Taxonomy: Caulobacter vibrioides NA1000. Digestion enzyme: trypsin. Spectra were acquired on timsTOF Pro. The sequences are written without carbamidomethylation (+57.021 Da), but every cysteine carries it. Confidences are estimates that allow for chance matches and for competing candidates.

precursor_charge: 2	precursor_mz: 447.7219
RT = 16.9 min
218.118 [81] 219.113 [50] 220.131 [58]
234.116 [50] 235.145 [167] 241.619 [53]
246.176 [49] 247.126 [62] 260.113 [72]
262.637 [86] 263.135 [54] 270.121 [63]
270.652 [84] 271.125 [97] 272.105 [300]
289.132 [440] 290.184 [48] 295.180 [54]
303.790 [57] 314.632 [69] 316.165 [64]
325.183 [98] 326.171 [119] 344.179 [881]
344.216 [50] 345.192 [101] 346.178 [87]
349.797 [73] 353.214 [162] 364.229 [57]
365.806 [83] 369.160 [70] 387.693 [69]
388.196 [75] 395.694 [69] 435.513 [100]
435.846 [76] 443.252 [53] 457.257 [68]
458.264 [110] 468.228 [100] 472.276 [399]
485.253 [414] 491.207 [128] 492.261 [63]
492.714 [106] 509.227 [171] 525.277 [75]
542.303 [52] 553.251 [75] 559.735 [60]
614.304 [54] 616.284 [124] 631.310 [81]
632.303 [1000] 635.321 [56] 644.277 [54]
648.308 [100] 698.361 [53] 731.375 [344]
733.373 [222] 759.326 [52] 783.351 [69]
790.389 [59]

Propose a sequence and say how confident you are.
YVCKPVE (good, 95%)

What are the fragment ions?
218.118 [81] [none] 219.113 [50] [none] 220.131 [58] [none]
234.116 [50] [none] 235.145 [167] [a_2] 241.619 [53] [none]
246.176 [49] [none] 247.126 [62] [y_2] 260.113 [72] [none]
262.637 [86] [none] 263.135 [54] [b_2] 270.121 [63] [none]
270.652 [84] [none] 271.125 [97] [none] 272.105 [300] [none]
289.132 [440] [none] 290.184 [48] [none] 295.180 [54] [none]
303.790 [57] [none] 314.632 [69] [none] 316.165 [64] [none]
325.183 [98] [none] 326.171 [119] [y_3-H2O] 344.179 [881] [y_3]
344.216 [50] [none] 345.192 [101] [none] 346.178 [87] [none]
349.797 [73] [none] 353.214 [162] [none] 364.229 [57] [none]
365.806 [83] [none] 369.160 [70] [none] 387.693 [69] [none]
388.196 [75] [VCK internal] 395.694 [69] [none] 435.513 [100] [none]
435.846 [76] [none] 443.252 [53] [none] 457.257 [68] [none]
458.264 [110] [none] 468.228 [100] [none] 472.276 [399] [y_4]
485.253 [414] [VCKP internal] 491.207 [128] [none] 492.261 [63] [none]
492.714 [106] [none] 509.227 [171] [none] 525.277 [75] [none]
542.303 [52] [none] 553.251 [75] [none] 559.735 [60] [none]
614.304 [54] [y_5-H2O] 616.284 [124] [none] 631.310 [81] [none]
632.303 [1000] [y_5] 635.321 [56] [none] 644.277 [54] [none]
648.308 [100] [b_5] 698.361 [53] [none] 731.375 [344] [y_6]
733.373 [222] [none] 759.326 [52] [none] 783.351 [69] [none]
790.389 [59] [none]

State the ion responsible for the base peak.
Peak m/z 632.303 -> y_5: the last 5 residues (CKPVE), charge 1+.

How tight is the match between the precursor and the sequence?
Taking 447.7231 as the calculated m/z, the error equals -2.7 ppm.

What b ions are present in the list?
b2 and b5.